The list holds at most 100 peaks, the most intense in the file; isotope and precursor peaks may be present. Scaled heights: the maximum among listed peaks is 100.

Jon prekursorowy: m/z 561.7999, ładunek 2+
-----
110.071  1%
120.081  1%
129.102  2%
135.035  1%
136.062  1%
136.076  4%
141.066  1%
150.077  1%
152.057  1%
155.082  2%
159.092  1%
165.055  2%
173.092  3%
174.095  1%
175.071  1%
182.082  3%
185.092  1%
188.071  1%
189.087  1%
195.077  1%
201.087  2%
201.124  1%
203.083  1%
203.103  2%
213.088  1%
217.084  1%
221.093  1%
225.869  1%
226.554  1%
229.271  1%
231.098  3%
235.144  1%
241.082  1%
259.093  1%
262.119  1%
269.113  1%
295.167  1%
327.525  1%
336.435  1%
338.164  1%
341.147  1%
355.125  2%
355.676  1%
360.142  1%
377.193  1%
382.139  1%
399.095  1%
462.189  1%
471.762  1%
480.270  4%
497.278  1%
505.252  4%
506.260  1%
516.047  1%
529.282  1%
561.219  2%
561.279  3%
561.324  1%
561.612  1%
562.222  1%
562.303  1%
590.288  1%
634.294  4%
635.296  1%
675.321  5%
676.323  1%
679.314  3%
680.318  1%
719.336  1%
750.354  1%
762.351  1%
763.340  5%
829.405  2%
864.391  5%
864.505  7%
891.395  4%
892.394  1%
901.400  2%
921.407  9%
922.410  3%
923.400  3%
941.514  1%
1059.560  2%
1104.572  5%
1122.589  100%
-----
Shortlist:
1. EETRARVVY | leaning
Precursor neutral mass: 1121.585 Da
Explained peaks: 136.076 Y immonium, 182.082 y1, 231.098 a2, 241.082 b2-H2O, 259.093 b2, 360.142 b3, 497.278 y8²⁺, 864.505 y7, 941.514 b8, 1122.589 p

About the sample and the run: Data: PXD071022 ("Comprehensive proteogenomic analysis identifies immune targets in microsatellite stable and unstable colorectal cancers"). Sample source (organism): Homo sapiens. Recorded for this sample: material: primary tumor tissue (colon); clinical group: colorectal signet ring cell carcinoma; extract: HLA class I peptides (W6/32 immunoprecipitation). No protease digestion was performed before the peptides were measured. The mass spectrometer was Orbitrap Ascend.